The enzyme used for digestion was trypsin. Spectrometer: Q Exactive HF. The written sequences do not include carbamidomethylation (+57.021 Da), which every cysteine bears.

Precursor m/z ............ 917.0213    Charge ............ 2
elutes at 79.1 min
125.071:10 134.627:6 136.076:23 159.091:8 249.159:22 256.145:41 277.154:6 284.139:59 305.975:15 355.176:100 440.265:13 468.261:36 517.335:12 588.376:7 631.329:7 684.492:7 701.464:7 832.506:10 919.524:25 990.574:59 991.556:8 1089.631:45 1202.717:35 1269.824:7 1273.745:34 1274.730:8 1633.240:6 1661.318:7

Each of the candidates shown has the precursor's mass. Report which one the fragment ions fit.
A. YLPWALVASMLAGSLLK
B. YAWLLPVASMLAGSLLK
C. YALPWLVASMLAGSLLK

Answer: A

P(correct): 0.99
Ion assignments:
ion	m/z
imm. Y	136.076
imm. W	159.091
a2+	249.159
internal PW-CO	256.145
b2+	277.154
internal PW	284.139
internal PWA	355.176
internal LPWA	468.261
y5+	517.335
y6+	588.376
b5+	631.329
y7+	701.464
y8+	832.506
y9+	919.524
y10+	990.574
y11+	1089.631
y12+	1202.717
y13+	1273.745